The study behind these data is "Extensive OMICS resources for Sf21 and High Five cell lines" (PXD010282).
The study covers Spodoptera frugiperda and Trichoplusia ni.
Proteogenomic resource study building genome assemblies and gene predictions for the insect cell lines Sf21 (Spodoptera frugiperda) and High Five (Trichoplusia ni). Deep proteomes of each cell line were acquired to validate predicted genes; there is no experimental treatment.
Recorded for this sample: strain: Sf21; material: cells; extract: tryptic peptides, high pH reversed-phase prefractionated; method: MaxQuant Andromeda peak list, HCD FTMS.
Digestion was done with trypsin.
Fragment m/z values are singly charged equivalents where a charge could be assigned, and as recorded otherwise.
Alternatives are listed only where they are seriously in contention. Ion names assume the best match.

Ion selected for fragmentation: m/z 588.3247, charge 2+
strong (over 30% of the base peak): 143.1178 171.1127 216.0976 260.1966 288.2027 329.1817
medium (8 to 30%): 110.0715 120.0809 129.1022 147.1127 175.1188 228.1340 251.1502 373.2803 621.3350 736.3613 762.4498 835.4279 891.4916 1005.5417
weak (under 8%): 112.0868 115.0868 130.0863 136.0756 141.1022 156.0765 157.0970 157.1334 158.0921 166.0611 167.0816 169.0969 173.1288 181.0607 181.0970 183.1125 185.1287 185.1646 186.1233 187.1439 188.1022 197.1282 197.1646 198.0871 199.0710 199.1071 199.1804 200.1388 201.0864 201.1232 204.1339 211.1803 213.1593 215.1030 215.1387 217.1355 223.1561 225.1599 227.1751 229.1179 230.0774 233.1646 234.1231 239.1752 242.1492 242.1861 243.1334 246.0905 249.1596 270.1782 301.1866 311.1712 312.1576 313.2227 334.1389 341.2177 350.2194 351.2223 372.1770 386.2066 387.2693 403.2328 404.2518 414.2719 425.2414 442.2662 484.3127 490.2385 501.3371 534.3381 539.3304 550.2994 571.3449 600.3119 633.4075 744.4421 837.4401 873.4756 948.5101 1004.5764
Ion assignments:
175.1188  y1+ +R
288.2027  y2+ +L
403.2328  y3+ +D
550.2994  y4+ +F
621.3350  y5+ +A
311.1712  y5++
736.3613  y6+ +D
835.4279  y7+ +V
948.5101  y8+ +L
1005.5417  y9+ +G
171.1127  b2+ +AV
228.1340  b3+ +G
341.2177  b4+ +L
158.0921  y1-NH3+
386.2066  y3-NH3+
143.1178  a2+
200.1388  a3+
313.2227  a4+
334.1389  internal DAF
112.0868  Imm-R-NH3
120.0809  Imm-F
Call: AVGLVDAFDLR (50%); AVGLVDAFDIR (50%)